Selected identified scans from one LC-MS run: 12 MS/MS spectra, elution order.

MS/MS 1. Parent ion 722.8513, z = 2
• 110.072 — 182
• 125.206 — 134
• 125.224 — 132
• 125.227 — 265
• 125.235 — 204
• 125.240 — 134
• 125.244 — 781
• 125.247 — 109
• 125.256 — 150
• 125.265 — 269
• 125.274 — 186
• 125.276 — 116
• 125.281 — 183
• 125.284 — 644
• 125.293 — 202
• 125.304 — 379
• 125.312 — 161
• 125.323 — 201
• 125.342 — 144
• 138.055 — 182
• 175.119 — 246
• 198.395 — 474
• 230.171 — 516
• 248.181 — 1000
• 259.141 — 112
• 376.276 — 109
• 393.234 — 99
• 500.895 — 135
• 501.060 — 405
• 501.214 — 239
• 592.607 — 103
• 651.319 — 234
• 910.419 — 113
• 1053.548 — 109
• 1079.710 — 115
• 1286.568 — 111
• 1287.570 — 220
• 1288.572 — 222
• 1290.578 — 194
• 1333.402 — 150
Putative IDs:
- [+229.1629]-YEEMQTSATR	0.90
Modifications: a TMT 6/10/11-plex tag on the N-terminus | Share of listed intensity explained: 14% | Bonds covered: 4 of 9 | Protein's organism: Gadus morhua | Neutral mass: 1443.688 Da
Peaks accounted for: y1+ at 175.119, b1+ at 393.234, b3+ at 651.319, b5+ at 910.419, y2-NH3+ at 259.141, intact tag at 230.171

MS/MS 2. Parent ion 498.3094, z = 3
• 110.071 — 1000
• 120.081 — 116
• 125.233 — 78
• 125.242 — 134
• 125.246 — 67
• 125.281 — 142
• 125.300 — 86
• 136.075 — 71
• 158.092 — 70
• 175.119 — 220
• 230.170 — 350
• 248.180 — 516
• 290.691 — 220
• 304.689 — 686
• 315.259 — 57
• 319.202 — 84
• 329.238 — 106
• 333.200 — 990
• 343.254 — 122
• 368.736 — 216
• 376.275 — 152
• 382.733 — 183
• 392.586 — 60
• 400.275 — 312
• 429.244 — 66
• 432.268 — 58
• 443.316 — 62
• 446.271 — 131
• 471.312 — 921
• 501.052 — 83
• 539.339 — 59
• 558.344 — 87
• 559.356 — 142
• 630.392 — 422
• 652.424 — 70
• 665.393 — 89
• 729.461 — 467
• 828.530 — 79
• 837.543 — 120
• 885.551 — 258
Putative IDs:
- [+229.1629]-VAAHGVVALTGLR	0.99
Modifications: a TMT 6/10/11-plex tag on the N-terminus | Share of listed intensity explained: 72% | Bonds covered: 10 of 12 | Protein's organism: Gadus morhua | Neutral mass: 1491.906 Da
Peaks accounted for: y1+ at 175.119, y4+ at 446.271, y5+ at 559.356, y6+ at 630.392, y7+ at 729.461, y8+ at 828.530, y9+ at 885.551, b1+ at 329.238, b2+ at 400.275, b3+ at 471.312, b4++ at 304.689, b5+ at 665.393, b5++ at 333.200, b6++ at 382.733, b7++ at 432.268, y1-NH3+ at 158.092, y4-NH3+ at 429.244, a3+ at 443.316, H immonium at 110.071, intact tag at 230.170

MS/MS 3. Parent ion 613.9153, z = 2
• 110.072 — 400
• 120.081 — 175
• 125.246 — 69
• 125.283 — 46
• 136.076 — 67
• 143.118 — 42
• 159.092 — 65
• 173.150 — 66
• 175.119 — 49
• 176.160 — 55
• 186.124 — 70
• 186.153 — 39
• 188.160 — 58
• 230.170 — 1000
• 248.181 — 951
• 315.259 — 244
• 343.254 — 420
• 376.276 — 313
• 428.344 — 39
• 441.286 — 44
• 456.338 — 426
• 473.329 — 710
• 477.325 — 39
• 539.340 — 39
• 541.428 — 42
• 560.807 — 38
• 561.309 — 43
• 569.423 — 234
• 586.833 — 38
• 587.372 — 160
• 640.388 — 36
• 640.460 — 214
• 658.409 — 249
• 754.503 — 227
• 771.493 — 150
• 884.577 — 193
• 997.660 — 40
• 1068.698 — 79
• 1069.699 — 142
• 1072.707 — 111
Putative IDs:
- [+229.1629]-ILIANPK[+229.1629]	0.99
Modifications: a TMT 6/10/11-plex tag on the N-terminus and a TMT 6/10/11-plex tag on K7 | Share of listed intensity explained: 62% | Bonds covered: 6 of 6 | Protein's organism: Gadus morhua | Neutral mass: 1225.816 Da
Peaks accounted for: y1+ at 376.276, y2+ at 473.329, y3+ at 587.372, y4+ at 658.409, y5+ at 771.493, y6+ at 884.577, b1+ at 343.254, b2+ at 456.338, b3+ at 569.423, b4+ at 640.460, b5+ at 754.503, a1+ at 315.259, a2+ at 428.344, a3+ at 541.428, intact tag at 230.170

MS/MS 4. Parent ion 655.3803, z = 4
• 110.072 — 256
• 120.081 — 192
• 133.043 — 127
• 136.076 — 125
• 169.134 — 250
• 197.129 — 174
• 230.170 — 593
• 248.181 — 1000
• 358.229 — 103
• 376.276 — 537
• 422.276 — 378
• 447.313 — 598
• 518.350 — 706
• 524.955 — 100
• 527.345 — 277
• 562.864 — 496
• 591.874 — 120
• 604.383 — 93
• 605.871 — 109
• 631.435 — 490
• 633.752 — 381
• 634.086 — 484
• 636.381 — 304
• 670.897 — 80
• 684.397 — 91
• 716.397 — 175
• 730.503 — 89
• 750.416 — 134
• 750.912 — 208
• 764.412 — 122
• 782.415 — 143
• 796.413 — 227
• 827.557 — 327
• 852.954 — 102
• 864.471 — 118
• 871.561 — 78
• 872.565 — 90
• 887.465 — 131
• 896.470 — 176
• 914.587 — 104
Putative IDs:
- [+229.1629]-QAGK[+229.1629]PLAM[+15.9949]C[+57.0215]C[+57.0215]ISPVLAAK[+229.1629]	0.90
Modifications: a TMT 6/10/11-plex tag on the N-terminus, a TMT 6/10/11-plex tag on K4, oxidation on M8, carbamidomethylation on C9, carbamidomethylation on C10 and a TMT 6/10/11-plex tag on K18 | Share of listed intensity explained: 62% | Bonds covered: 14 of 17 | Protein's organism: Gadus morhua | Neutral mass: 2617.492 Da
Peaks accounted for: y1+ at 376.276, y2+ at 447.313, y3+ at 518.350, y4+ at 631.435, y5+ at 730.503, y6+ at 827.557, y7+ at 914.587, b1+ at 358.229, b4++ at 422.276, b6++ at 527.345, b7++ at 562.864, b8++ at 636.381, b9++ at 716.397, b10++ at 796.413, b11++ at 852.954, b12++ at 896.470, b12-H2O++ at 887.465, int(PV-CO) at 169.134, int(PV) at 197.129, C(cam) immonium at 133.043, intact tag at 230.170

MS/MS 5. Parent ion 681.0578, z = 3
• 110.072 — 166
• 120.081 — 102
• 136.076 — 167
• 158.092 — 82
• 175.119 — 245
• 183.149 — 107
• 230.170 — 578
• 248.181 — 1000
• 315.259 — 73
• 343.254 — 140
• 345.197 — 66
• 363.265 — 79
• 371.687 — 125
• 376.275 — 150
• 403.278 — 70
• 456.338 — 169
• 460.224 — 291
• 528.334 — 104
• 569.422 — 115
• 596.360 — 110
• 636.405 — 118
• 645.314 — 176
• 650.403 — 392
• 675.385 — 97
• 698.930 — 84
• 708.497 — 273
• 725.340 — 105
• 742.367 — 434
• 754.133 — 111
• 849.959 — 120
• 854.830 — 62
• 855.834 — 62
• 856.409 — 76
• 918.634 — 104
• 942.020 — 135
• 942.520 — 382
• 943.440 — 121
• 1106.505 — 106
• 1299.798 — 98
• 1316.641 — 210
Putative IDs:
- [+229.1629]-ILIRPIYSNPPMNGAR	0.99
Modifications: a TMT 6/10/11-plex tag on the N-terminus | Share of listed intensity explained: 59% | Bonds covered: 10 of 15 | Protein's organism: Gadus morhua | Neutral mass: 2040.152 Da
Peaks accounted for: y1+ at 175.119, y6+ at 645.314, y7+ at 742.367, y7++ at 371.687, y8+ at 856.409, y9+ at 943.440, y10+ at 1106.505, y12+ at 1316.641, y15++ at 849.959, b1+ at 343.254, b2+ at 456.338, b3+ at 569.422, b4++ at 363.265, b9+ at 1299.798, b9++ at 650.403, b10++ at 698.930, y1-NH3+ at 158.092, y7-NH3+ at 725.340, b4-NH3+ at 708.497, b5-NH3++ at 403.278, b6-NH3+ at 918.634, a1+ at 315.259, precursor-NH3+++ at 675.385, Y immonium at 136.076, intact tag at 230.170

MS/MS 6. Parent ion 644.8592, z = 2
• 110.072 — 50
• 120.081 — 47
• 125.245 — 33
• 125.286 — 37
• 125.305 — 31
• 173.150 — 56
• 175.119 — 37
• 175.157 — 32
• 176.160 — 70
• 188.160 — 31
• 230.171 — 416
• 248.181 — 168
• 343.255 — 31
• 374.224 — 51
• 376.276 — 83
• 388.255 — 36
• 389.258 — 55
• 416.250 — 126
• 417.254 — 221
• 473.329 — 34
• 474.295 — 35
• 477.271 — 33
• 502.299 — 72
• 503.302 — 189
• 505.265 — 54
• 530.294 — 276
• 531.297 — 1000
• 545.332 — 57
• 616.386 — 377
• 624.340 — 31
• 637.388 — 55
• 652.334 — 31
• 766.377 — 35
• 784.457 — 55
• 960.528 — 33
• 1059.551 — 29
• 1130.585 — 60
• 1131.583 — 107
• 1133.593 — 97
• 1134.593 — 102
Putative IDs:
- [+229.1629]-GSMFGGFK[+229.1629]	0.90
Modifications: a TMT 6/10/11-plex tag on the N-terminus and a TMT 6/10/11-plex tag on K8 | Share of listed intensity explained: 20% | Bonds covered: 5 of 7 | Protein's organism: Gadus morhua | Neutral mass: 1287.704 Da
Peaks accounted for: y1+ at 376.276, y4+ at 637.388, y5+ at 784.457, b2+ at 374.224, b3+ at 505.265, b4+ at 652.334, b6+ at 766.377, a3+ at 477.271, a4+ at 624.340, F immonium at 120.081, intact tag at 230.171

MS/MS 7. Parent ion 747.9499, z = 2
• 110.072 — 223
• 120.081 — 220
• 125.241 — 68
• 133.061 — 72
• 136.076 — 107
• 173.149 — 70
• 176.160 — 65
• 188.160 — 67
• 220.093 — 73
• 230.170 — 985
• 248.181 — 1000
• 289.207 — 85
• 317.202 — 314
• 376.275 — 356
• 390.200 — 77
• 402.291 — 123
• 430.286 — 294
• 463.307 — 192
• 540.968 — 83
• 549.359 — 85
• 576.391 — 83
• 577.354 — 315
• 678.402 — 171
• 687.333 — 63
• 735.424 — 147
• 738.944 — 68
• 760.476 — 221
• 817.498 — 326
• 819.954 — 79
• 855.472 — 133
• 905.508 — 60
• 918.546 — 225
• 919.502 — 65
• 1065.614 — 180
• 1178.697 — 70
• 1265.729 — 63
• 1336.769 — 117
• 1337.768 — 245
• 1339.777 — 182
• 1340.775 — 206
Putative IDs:
- [+229.1629]-SLFTGPSLSK[+229.1629]	0.99
Modifications: a TMT 6/10/11-plex tag on the N-terminus and a TMT 6/10/11-plex tag on K10 | Share of listed intensity explained: 60% | Bonds covered: 8 of 9 | Protein's organism: Gadus morhua | Neutral mass: 1493.885 Da
Peaks accounted for: y1+ at 376.275, y2+ at 463.307, y3+ at 576.391, y5+ at 760.476, y6+ at 817.498, y7+ at 918.546, y8+ at 1065.614, y9+ at 1178.697, b1+ at 317.202, b2+ at 430.286, b3+ at 577.354, b4+ at 678.402, b5+ at 735.424, b7+ at 919.502, a1+ at 289.207, a2+ at 402.291, a3+ at 549.359, precursor-H2O++ at 738.944, F immonium at 120.081, intact tag at 230.170

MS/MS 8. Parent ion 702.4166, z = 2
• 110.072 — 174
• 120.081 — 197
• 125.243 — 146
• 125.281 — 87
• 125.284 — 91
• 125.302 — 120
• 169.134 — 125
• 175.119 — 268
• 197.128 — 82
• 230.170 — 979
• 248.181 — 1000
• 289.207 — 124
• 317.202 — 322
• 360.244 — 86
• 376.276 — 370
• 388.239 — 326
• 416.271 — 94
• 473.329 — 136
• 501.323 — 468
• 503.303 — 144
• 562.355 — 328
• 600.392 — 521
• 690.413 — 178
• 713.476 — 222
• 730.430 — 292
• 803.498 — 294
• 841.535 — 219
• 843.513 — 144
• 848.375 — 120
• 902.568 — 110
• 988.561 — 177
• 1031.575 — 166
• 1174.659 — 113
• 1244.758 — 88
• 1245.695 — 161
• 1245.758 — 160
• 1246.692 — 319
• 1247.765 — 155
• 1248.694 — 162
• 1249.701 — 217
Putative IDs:
- [+229.1629]-SVSINLMGVVR	0.99
Modifications: a TMT 6/10/11-plex tag on the N-terminus | Share of listed intensity explained: 29% | Bonds covered: 7 of 10 | Protein's organism: Gadus morhua | Neutral mass: 1402.819 Da
Peaks accounted for: y1+ at 175.119, y9+ at 988.561, b1+ at 317.202, b2+ at 416.271, b3+ at 503.303, b5+ at 730.430, b6+ at 843.513, b8+ at 1031.575, a1+ at 289.207, intact tag at 230.170
Probable co-eluting peptide: [+229.1629]-SALVLQWK[+229.1629], charge 2, m/z 701.95; its peaks: y1+ at 376.276, b2+ at 388.239, b3+ at 501.323, y2+ at 562.355, b4+ at 600.392, y3+ at 690.413, b5+ at 713.476, y4+ at 803.498, b6+ at 841.535, y5+ at 902.568

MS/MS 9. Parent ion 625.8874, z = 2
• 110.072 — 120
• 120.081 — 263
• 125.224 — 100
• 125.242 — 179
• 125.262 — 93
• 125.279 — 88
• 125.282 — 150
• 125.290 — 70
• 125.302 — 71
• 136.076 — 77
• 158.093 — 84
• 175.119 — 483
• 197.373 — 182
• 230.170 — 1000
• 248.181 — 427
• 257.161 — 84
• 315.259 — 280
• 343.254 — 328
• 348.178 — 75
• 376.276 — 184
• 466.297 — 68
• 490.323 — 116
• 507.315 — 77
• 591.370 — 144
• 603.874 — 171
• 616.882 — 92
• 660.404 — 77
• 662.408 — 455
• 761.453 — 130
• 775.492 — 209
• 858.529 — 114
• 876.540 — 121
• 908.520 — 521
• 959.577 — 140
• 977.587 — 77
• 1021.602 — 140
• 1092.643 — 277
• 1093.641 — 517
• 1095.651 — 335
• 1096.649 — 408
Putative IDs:
- [+229.1629]-IFTALTTVR	0.99
Modifications: a TMT 6/10/11-plex tag on the N-terminus | Share of listed intensity explained: 55% | Bonds covered: 8 of 8 | Neutral mass: 1249.760 Da
Peaks accounted for: y1+ at 175.119, y6+ at 660.404, y7+ at 761.453, y8+ at 908.520, b1+ at 343.254, b2+ at 490.323, b3+ at 591.370, b4+ at 662.408, b5+ at 775.492, b6+ at 876.540, b7+ at 977.587, y1-NH3+ at 158.093, y2-NH3+ at 257.161, b6-H2O+ at 858.529, b7-H2O+ at 959.577, a1+ at 315.259, precursor-H2O++ at 616.882, F immonium at 120.081, intact tag at 230.170

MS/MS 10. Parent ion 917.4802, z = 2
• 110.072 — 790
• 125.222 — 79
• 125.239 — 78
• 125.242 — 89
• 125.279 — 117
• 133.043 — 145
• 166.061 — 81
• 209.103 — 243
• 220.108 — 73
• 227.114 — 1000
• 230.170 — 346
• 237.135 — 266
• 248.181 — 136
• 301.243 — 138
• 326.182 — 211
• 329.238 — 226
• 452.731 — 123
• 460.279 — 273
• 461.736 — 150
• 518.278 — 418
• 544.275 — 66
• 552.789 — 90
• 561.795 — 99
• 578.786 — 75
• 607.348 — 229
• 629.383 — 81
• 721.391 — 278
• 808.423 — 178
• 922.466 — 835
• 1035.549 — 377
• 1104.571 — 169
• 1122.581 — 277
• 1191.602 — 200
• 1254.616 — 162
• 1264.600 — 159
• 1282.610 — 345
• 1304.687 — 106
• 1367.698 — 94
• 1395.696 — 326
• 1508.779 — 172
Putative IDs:
- [+229.1629]-VMFNSNLSC[+57.0215]LLVHA	0.99
Modifications: a TMT 6/10/11-plex tag on the N-terminus and carbamidomethylation on C9 | Share of listed intensity explained: 78% | Bonds covered: 12 of 13 | Protein's organism: Gadus morhua | Neutral mass: 1832.946 Da
Peaks accounted for: y2+ at 227.114, y3+ at 326.182, b1+ at 329.238, b2+ at 460.279, b3+ at 607.348, b4+ at 721.391, b5+ at 808.423, b6+ at 922.466, b7+ at 1035.549, b8+ at 1122.581, b9+ at 1282.610, b10+ at 1395.696, b11+ at 1508.779, y2-H2O+ at 209.103, b8-H2O+ at 1104.571, b9-H2O+ at 1264.600, a1+ at 301.243, a9+ at 1254.616, a10+ at 1367.698, int(VH) at 237.135, H immonium at 110.072, C(cam) immonium at 133.043, intact tag at 230.170

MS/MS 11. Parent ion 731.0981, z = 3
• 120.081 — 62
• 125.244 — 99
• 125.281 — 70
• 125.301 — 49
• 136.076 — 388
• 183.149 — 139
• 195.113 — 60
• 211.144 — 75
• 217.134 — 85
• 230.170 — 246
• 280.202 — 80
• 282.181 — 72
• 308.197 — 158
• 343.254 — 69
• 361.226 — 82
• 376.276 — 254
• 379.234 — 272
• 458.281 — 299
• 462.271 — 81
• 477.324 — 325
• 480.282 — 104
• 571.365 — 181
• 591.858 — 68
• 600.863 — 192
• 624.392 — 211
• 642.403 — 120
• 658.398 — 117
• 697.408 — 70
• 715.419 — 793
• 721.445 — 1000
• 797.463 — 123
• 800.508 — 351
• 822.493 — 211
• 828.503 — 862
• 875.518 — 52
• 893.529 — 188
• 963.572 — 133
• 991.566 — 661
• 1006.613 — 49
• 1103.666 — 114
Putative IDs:
- [+229.1629]-LDISGIYPPIATPFTK[+229.1629]	0.99
Modifications: a TMT 6/10/11-plex tag on the N-terminus and a TMT 6/10/11-plex tag on K16 | Share of listed intensity explained: 92% | Bonds covered: 15 of 15 | Protein's organism: Gadus morhua | Neutral mass: 2190.272 Da
Peaks accounted for: y1+ at 376.276, y2+ at 477.324, y3+ at 624.392, y4+ at 721.445, y4++ at 361.226, y5+ at 822.493, y6+ at 893.529, y7+ at 1006.613, y8+ at 1103.666, y9++ at 600.863, b1+ at 343.254, b2+ at 458.281, b3+ at 571.365, b4+ at 658.398, b5+ at 715.419, b6+ at 828.503, b7+ at 991.566, y6-H2O+ at 875.518, y9-H2O++ at 591.858, b5-H2O+ at 697.408, a6+ at 800.508, a7+ at 963.572, int(PI-CO) at 183.149, int(PP) at 195.113, int(PI) at 211.144, int(PIA) at 282.181, int(PPI) at 308.197, int(PPIA) at 379.234, int(PPIAT) at 480.282, F immonium at 120.081, Y immonium at 136.076, intact tag at 230.170

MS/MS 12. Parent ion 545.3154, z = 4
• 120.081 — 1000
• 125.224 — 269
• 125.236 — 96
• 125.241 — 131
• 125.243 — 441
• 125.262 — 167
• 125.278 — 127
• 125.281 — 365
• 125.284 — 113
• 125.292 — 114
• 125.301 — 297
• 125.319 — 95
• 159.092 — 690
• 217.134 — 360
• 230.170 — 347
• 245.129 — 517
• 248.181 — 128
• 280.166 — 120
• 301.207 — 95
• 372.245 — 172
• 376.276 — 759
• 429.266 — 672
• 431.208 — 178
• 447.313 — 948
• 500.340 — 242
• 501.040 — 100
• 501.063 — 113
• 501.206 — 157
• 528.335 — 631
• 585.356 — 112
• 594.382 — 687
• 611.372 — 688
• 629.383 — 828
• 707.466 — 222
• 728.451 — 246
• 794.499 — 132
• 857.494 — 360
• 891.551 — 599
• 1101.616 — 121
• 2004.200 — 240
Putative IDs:
- [+229.1629]-AAGVTVEPFWPSLFAK[+229.1629]	0.99
Modifications: a TMT 6/10/11-plex tag on the N-terminus and a TMT 6/10/11-plex tag on K16 | Share of listed intensity explained: 77% | Bonds covered: 14 of 15 | Protein's organism: Gadus morhua | Neutral mass: 2177.232 Da
Peaks accounted for: y1+ at 376.276, y2+ at 447.313, y3+ at 594.382, y4+ at 707.466, y5+ at 794.499, y6+ at 891.551, b1+ at 301.207, b2+ at 372.245, b3+ at 429.266, b4+ at 528.335, b5+ at 629.383, b6+ at 728.451, b7+ at 857.494, b9+ at 1101.616, b5-H2O+ at 611.372, a4+ at 500.340, int(PF-CO) at 217.134, int(PF) at 245.129, int(PFW) at 431.208, F immonium at 120.081, W immonium at 159.092, intact tag at 230.170

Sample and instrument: Sample origin: Gadus morhua. Juvenile male Atlantic cod were injected with the Ppar agonists WY-14,643 or GW501516 at low and high dose, or with solvent control. Liver proteomics with TMT 10-plex labelling was used to study effects on lipid metabolism. Experimental condition: material: liver. enzyme=trypsin. Fragment spectra were generated by HCD and measured on Q Exactive.